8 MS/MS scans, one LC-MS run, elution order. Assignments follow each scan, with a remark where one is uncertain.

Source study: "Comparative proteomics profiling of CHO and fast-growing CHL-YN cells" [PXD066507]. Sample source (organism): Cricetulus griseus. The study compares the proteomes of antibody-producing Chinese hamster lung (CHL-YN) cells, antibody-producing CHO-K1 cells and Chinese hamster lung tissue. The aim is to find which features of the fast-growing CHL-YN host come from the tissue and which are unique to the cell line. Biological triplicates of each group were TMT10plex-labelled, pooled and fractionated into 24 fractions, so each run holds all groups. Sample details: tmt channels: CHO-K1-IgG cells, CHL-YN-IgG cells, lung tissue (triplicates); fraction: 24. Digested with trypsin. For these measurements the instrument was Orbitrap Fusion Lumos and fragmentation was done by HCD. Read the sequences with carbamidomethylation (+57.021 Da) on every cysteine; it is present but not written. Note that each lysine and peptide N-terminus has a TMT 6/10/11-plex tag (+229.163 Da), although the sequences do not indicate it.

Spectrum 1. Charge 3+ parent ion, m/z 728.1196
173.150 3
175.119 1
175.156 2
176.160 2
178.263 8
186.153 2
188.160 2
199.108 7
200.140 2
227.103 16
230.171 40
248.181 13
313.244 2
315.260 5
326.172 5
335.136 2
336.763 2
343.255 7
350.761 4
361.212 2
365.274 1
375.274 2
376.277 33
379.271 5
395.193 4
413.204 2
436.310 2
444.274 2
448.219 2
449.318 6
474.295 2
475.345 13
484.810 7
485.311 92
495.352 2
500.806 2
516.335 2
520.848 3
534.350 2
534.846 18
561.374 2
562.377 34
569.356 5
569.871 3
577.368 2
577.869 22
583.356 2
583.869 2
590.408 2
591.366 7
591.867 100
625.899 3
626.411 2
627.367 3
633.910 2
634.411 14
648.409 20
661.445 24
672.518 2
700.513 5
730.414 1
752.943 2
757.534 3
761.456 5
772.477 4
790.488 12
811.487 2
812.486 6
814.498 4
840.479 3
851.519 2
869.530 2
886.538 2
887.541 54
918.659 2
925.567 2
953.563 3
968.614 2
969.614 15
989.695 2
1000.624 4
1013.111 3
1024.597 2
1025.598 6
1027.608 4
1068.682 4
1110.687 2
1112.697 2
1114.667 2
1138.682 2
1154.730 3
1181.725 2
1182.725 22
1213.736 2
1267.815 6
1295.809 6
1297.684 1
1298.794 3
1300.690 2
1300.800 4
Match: LKGPDVNLPEVSVK
How sure: confident, 99%
Mods: only the fixed ones
Precursor error: +1.3 ppm
Explained intensity: 74%
Bonds covered: 12 of 13
Order not fixed by the main ion series: P4-D5
Identified fragments: 199.108: internal-PE-CO, 227.103: internal-PE, 230.171: cleaved tag, 315.260: a1, 326.172: internal-PEV, 343.255: b1, 350.761: b2 2+, 376.277: y1, 379.271: b3 2+, 413.204: internal-PEVS, 444.274: y6 2+, 475.345: y2, 485.311: b5 2+, 534.846: b6 2+, 562.377: y3, 583.356: b7-NH3 2+, 591.867: b7 2+, 627.367: internal-KGPD, 648.409: b8 2+, 661.445: y4, 672.518: a2, 700.513: b2, 752.943: b10-NH3 2+, 757.534: b3, 761.456: b10 2+, 772.477: y5-H2O, 790.488: y5, 869.530: y6-H2O, 887.541: y6, 969.614: b5, 1000.624: y7, 1068.682: b6, 1114.667: y8, 1154.730: a7, 1182.725: b7, 1213.736: y9, 1267.815: a8, 1295.809: b8

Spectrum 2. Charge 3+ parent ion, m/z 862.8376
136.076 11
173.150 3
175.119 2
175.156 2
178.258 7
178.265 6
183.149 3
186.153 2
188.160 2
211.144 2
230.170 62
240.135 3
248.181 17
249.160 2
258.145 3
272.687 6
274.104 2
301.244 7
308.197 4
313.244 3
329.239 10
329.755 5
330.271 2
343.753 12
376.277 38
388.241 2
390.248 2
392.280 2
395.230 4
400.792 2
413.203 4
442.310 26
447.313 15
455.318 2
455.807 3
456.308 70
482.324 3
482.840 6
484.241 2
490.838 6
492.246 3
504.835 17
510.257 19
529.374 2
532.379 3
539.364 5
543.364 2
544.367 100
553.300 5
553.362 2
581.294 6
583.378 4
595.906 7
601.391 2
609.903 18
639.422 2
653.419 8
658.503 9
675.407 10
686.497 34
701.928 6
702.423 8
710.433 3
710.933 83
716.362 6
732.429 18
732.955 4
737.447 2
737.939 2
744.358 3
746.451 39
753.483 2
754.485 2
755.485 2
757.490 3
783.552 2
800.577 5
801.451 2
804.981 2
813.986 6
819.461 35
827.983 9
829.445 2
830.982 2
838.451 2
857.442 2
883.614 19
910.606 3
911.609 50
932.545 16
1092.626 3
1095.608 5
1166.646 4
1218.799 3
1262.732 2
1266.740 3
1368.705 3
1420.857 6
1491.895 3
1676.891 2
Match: VKPQPPLSDAYLSGMPAK
How sure: confident, 99%
Mods: only the fixed ones
Precursor error: +1.9 ppm
Explained intensity: 81%
Bonds covered: 17 of 17
Order not fixed by the main ion series: none
Identified fragments: 136.076: immonium Y, 183.149: internal-PL-CO, 211.144: internal-PL, 230.170: cleaved tag, 240.135: internal-LSG-H2O, 258.145: internal-LSG, 272.687: y3 2+, 274.104: internal-SDA, 301.244: a1, 308.197: internal-PPL, 329.239: b1, 343.753: b2 2+, 376.277: y1, 392.280: b3 2+, 395.230: internal-PPLS, 413.203: internal-PLSD, 447.313: y2, 455.318: internal-KP, 456.308: b4 2+, 484.241: internal-PLSDA, 504.835: b5 2+, 510.257: internal-PPLSD, 544.367: y3, 553.362: b6 2+, 581.294: internal-PPLSDA, 583.378: internal-KPQ, 601.391: b7-NH3 2+, 609.903: b7 2+, 653.419: b8 2+, 658.503: a2, 675.407: y4, 686.497: b2, 701.928: b9-H2O 2+, 702.423: b9-NH3 2+, 710.933: b9 2+, 732.429: y5, 737.447: b10-H2O 2+, 737.939: b10-NH3 2+, 746.451: b10 2+, 783.552: b3, 801.451: y6-H2O, 819.461: y6, 827.983: b11 2+, 829.445: y14-H2O 2+, 838.451: y14 2+, 883.614: a4, 911.609: b4, 932.545: y7, 1095.608: y8, 1166.646: y9, 1218.799: b7, 1368.705: y11, 1420.857: b9, 1491.895: b10

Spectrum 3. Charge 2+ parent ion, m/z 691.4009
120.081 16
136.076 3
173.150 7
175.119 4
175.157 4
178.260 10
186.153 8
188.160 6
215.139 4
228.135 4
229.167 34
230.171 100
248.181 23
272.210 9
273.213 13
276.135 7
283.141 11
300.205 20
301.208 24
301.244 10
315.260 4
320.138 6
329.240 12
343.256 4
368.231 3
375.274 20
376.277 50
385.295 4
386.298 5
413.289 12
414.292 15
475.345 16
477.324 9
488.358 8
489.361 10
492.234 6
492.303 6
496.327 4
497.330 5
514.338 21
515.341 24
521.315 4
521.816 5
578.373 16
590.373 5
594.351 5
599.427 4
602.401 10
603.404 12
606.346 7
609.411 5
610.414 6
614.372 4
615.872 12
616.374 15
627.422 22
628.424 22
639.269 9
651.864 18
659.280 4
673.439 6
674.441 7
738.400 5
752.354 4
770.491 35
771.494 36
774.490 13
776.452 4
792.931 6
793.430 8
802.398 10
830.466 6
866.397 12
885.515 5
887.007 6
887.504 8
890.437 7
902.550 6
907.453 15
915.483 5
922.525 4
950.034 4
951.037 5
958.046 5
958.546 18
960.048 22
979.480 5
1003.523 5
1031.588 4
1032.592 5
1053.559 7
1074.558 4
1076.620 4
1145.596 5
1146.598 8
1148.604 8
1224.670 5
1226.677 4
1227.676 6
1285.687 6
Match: VYNWDVK
How sure: fairly confident, 90%
Mods: only the fixed ones
Precursor error: +4.7 ppm
Explained intensity: 22%
Bonds covered: 6 of 6
Protein's organism: Cricetulus griseus
Order not fixed by the main ion series: none
Identified fragments: 136.076: immonium Y, 230.171: cleaved tag, 301.244: a1, 329.240: b1, 376.277: y1, 475.345: y2, 492.303: b2, 590.373: y3, 606.346: b3, 776.452: y4, 907.453: b5, 1053.559: y6

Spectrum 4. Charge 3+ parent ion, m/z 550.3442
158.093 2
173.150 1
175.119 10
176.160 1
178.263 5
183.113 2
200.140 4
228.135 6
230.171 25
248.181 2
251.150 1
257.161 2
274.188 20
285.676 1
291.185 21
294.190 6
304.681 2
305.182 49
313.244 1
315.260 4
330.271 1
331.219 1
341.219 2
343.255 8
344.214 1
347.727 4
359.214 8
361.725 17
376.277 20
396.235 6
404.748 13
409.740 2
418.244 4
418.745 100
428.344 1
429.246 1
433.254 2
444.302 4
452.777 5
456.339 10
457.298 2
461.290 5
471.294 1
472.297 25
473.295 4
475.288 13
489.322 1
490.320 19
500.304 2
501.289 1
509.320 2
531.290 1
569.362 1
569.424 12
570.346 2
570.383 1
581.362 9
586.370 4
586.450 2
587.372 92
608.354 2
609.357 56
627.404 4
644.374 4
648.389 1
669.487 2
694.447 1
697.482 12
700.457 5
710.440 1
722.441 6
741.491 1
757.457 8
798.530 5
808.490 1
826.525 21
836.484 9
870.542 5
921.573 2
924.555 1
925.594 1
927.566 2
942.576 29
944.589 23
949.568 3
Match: ELHINIIPNK
How sure: tentative, 50%
Other contenders: ELHINLIPNK - tentative, 50%
Mass alone cannot separate the I and L versions.
Identified fragments for the leading candidate: 200.140: internal-IN-CO, 228.135: internal-IN, 230.171: cleaved tag, 251.150: internal-LH, 285.676: y3-NH3 2+, 294.190: y3 2+, 305.182: b3 2+, 331.219: a1, 341.219: internal-INI, 359.214: b1, 361.725: b4 2+, 376.277: y1, 409.740: b5-H2O 2+, 418.745: b5 2+, 444.302: a2, 472.297: b2, 473.295: y2-NH3, 475.288: b6 2+, 490.320: y2, 569.362: y3-H2O, 570.346: y3-NH3, 581.362: a3, 587.372: y3, 609.357: b3, 694.447: a4, 700.457: y4, 722.441: b4, 808.490: a5, 836.484: b5, 921.573: a6, 949.568: b6
Probable co-eluting peptide: LLLQEVR, charge 2, m/z 550.36; its peaks: 175.119: y1, 274.188: y2, 456.339: b2, 531.290: y4, 569.424: b3, 644.374: y5, 697.482: b4, 757.457: y6, 826.525: b5, 925.594: b6

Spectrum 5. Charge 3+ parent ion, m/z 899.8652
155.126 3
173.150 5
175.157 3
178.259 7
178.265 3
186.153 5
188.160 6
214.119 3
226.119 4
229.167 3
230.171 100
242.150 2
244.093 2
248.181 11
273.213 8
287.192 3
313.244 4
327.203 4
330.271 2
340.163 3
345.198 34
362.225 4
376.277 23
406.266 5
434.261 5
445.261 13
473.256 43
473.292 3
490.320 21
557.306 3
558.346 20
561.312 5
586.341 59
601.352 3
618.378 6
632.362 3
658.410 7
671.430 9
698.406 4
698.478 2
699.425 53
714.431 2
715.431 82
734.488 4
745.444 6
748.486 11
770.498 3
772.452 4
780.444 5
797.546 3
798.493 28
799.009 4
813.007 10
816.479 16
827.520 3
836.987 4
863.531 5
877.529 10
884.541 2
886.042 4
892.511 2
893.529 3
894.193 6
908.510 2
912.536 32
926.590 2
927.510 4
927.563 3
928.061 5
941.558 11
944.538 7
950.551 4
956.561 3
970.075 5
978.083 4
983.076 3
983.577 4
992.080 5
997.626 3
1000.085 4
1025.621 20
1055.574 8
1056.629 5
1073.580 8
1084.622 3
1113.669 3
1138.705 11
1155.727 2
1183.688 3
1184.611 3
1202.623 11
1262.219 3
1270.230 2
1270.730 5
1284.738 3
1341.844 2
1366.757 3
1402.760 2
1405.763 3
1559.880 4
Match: DQLIVNLLKEEQTPQNK
How sure: confident, 99%
Mods: only the fixed ones
Precursor error: +2.1 ppm
Explained intensity: 79%
Bonds covered: 16 of 16
Order not fixed by the main ion series: none
Identified fragments: 214.119: internal-VN, 226.119: internal-PQ, 230.171: cleaved tag, 242.150: internal-QL, 327.203: internal-IVN, 340.163: internal-PQN, 345.198: b1, 376.277: y1, 445.261: a2, 473.256: b2, 473.292: y2-NH3, 490.320: y2, 558.346: a3, 586.341: b3, 601.352: y3-NH3, 618.378: y3, 671.430: a4, 698.406: y4-NH3, 698.478: internal-NLLK, 699.425: b4, 715.431: y4, 748.486: b9 2+, 770.498: a5, 780.444: y9 2+, 798.493: b5, 813.007: b10 2+, 816.479: y5, 836.987: y10 2+, 877.529: b11 2+, 884.541: a6, 893.529: y11 2+, 894.193: precursor-NH3 3+, 912.536: b6, 927.510: y6-NH3, 941.558: b12 2+, 944.538: y6, 950.551: y12 2+, 983.076: b13-H2O 2+, 983.577: b13-NH3 2+, 992.080: b13 2+, 997.626: a7, 1000.085: y13 2+, 1025.621: b7, 1055.574: y7-H2O, 1056.629: y14 2+, 1073.580: y7, 1138.705: b8, 1184.611: y8-H2O, 1202.623: y8, 1559.880: y9
Probable co-eluting peptide: GFPTIYFSPANK, charge 2, m/z 900.51; its peaks: 434.261: b2, 632.362: b4, 658.410: y4, 745.444: b5, 892.511: y6, 908.510: b6, 1366.757: y10

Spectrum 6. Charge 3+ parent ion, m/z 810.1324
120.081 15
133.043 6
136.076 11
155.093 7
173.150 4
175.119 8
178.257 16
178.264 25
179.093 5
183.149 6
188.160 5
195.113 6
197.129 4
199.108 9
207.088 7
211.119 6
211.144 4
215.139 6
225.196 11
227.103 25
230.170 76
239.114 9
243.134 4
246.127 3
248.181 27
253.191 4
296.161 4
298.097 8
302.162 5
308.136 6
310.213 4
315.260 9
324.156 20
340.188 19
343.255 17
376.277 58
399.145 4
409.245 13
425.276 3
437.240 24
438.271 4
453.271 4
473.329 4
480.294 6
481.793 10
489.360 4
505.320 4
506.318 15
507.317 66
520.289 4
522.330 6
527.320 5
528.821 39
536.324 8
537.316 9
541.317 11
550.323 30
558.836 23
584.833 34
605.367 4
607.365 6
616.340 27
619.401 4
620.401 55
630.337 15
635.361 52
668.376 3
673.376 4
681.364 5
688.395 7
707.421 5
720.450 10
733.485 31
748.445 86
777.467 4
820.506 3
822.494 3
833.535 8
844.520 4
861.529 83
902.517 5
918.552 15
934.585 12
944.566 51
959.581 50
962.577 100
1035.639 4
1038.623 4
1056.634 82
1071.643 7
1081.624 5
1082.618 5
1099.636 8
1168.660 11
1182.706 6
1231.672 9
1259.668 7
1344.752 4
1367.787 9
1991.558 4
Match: LYELLTHCIPPEIIMK
How sure: confident, 99%
Mods: only the fixed ones
Precursor error: +3.2 ppm
Explained intensity: 74%
Bonds covered: 14 of 15
Order not fixed by the main ion series: P11-E12
Identified fragments: 133.043: immonium C(cam), 136.076: immonium Y, 183.149: internal-IP-CO, 195.113: internal-PP, 197.129: internal-LT-H2O, 199.108: internal-PE-CO, 211.119: internal-TH-CO, 211.144: internal-IP, 215.139: internal-LT, 227.103: internal-PE, 230.170: cleaved tag, 239.114: internal-TH, 243.134: internal-EL, 298.097: internal-HC, 315.260: a1, 324.156: internal-PPE, 340.188: internal-PEI, 343.255: b1, 376.277: y1, 399.145: internal-THC, 437.240: internal-IPPE, 453.271: internal-PEII, 480.294: y6 2+, 506.318: b2, 507.317: y2, 528.821: y7 2+, 541.317: b7-H2O 2+, 550.323: b7 2+, 607.365: a3, 620.401: y3, 630.337: b8 2+, 635.361: b3, 681.364: internal-PPEIIM, 720.450: a4, 733.485: y4, 748.445: b4, 833.535: a5, 844.520: y5-H2O, 861.529: b5, 934.585: a6, 944.566: b6-H2O, 959.581: y6, 962.577: b6, 1038.623: y7-H2O, 1056.634: y7, 1071.643: a7, 1081.624: b7-H2O, 1082.618: b7-H2O 13C, 1099.636: b7, 1231.672: a8, 1259.668: b8

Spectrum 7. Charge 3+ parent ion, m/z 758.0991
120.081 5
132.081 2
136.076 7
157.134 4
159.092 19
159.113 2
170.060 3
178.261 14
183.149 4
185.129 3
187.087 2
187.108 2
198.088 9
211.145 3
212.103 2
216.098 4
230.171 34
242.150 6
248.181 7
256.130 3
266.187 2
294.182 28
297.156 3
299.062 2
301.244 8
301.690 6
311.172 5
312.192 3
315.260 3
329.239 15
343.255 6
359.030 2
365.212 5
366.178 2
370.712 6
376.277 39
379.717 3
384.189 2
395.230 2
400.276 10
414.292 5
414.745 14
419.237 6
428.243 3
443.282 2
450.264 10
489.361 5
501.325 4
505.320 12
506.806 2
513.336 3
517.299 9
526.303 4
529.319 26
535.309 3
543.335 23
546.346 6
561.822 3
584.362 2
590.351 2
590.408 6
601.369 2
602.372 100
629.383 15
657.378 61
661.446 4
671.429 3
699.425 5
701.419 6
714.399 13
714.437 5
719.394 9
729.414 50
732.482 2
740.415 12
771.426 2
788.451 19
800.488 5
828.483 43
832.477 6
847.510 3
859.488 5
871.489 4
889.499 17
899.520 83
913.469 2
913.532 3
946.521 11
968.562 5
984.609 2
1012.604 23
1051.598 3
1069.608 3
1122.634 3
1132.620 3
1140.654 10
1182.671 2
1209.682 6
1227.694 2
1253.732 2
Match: LAEWVAIQSVSAWPEK
How sure: confident, 99%
Mods: only the fixed ones
Precursor error: +3.8 ppm
Explained intensity: 55%
Bonds covered: 15 of 15
Protein's organism: Cricetulus griseus
Order not fixed by the main ion series: none
Identified fragments: 157.134: internal-AI-CO, 159.092: immonium W, 159.113: internal-SV-CO, 185.129: internal-AI, 187.108: internal-SV, 198.088: internal-QS-H2O, 216.098: internal-QS, 230.171: cleaved tag, 242.150: internal-IQ, 301.690: y3 2+, 315.260: a1, 343.255: b1, 376.277: y1, 414.292: b2, 505.320: y2, 543.335: b3, 584.362: y3-H2O, 602.372: y3, 701.419: a4, 729.414: b4, 771.426: y4-NH3, 788.451: y4, 800.488: a5, 828.483: b5, 859.488: y5, 899.520: b6, 946.521: y6, 984.609: a7, 1012.604: b7, 1132.620: y8, 1140.654: b8, 1209.682: b9-H2O, 1227.694: b9

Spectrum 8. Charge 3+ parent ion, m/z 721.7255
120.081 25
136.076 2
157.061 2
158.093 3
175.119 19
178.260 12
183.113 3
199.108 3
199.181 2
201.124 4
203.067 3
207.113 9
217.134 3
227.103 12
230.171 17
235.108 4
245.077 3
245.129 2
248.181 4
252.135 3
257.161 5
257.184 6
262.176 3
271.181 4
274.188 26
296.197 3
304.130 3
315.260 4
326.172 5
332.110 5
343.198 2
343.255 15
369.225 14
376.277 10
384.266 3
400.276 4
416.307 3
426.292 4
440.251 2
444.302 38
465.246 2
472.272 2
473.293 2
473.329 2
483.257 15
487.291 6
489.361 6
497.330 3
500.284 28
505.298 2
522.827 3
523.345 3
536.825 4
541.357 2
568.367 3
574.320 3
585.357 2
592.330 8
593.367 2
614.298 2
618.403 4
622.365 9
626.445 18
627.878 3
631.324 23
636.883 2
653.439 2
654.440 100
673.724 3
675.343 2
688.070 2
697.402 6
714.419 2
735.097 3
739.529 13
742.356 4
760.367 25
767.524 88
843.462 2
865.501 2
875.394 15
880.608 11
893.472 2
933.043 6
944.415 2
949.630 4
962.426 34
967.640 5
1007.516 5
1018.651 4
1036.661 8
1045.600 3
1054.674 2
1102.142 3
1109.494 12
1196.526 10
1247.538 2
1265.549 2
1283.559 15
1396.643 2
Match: LTPLLLSSFSDEMPEVR
How sure: confident, 99%
Mods: only the fixed ones
Precursor error: +2.3 ppm
Explained intensity: 76%
Bonds covered: 15 of 16
Order not fixed by the main ion series: P14-E15
Identified fragments: 120.081: immonium F, 158.093: y1-NH3, 175.119: y1, 183.113: internal-LS-H2O, 199.108: internal-TP, 201.124: internal-LS, 203.067: internal-SD, 207.113: internal-SF-CO, 227.103: internal-PE, 230.171: cleaved tag, 235.108: internal-SF, 245.077: internal-DE, 257.161: y2-NH3, 274.188: y2, 315.260: a1, 326.172: internal-PEV, 332.110: internal-SDE, 343.255: b1, 416.307: a2, 426.292: b2-H2O, 444.302: b2, 483.257: y4-NH3, 500.284: y4, 523.345: b3-H2O, 541.357: b3, 614.298: y5-NH3, 626.445: a4, 631.324: y5, 654.440: b4, 739.529: a5, 742.356: y6-H2O, 760.367: y6, 767.524: b5, 875.394: y7, 880.608: b6, 944.415: y8-H2O, 949.630: b7-H2O, 962.426: y8, 967.640: b7, 1036.661: b8-H2O, 1054.674: b8, 1109.494: y9, 1196.526: y10, 1265.549: y11-H2O, 1283.559: y11, 1396.643: y12